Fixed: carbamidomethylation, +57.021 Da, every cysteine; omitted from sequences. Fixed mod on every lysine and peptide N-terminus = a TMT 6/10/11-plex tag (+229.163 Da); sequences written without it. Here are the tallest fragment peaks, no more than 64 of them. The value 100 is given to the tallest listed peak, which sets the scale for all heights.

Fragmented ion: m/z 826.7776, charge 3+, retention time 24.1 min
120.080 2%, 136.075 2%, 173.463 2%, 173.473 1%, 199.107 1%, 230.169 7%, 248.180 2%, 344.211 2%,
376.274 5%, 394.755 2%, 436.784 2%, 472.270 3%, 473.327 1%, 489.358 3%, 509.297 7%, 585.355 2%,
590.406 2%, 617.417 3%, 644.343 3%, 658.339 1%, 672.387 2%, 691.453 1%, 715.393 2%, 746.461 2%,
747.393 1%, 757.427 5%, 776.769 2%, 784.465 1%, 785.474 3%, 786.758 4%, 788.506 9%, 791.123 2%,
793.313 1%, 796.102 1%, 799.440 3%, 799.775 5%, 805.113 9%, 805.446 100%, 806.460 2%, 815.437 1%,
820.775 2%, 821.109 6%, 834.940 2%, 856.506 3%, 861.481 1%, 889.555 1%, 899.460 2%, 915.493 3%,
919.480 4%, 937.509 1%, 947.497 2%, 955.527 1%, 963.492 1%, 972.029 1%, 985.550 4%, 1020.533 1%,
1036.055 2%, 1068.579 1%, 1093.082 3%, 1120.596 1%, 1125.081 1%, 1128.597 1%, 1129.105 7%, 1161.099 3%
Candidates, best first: {"NQISLAEM(ox)ITDRDEGALK": "confident"}
Molecular formula: C99[13C]8H182N26[15N]2O36S; Calculated monoisotopic mass: 2477.3201 Da; Precursor mass error: -3.7 ppm; Bonds covered: 13 of 17; From protein: Putative nucleosome assembly protein (CTHT_0028090, G0S7G8); Residues: 190-207; Neutral mass: 2477.311 Da
What each peak is: [(376.27, "y1"), (489.36, "y2"), (617.42, "y4"), (746.46, "y5"), (861.48, "y6"), (509.30, "y7^2"), (747.39, "y11^2"), (947.50, "y15^2"), (344.21, "b1"), (472.27, "b2"), (585.36, "b3"), (672.39, "b4"), (785.47, "b5"), (856.51, "b6"), (985.55, "b7"), (715.39, "y11-64^2"), (915.49, "y15-64^2"), (1068.58, "b8-64"), (805.45, "prec-64^3"), (820.78, "prec-18^3"), (821.11, "prec-17^3"), (230.17, "whole tag")]

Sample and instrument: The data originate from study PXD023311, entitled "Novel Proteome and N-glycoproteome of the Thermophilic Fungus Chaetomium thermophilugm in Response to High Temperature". Derived from Thermochaetoides thermophila. Experimental condition: strain: CGMCC 3.17990; material: mycelium; medium: CCM medium; time: 3 days growth; temperature: 30, 50 and 55 °C mixed in one TMT set; fraction: 11. Protein digestion was performed with trypsin. Which instrument and fragmentation? Q Exactive Plus and HCD.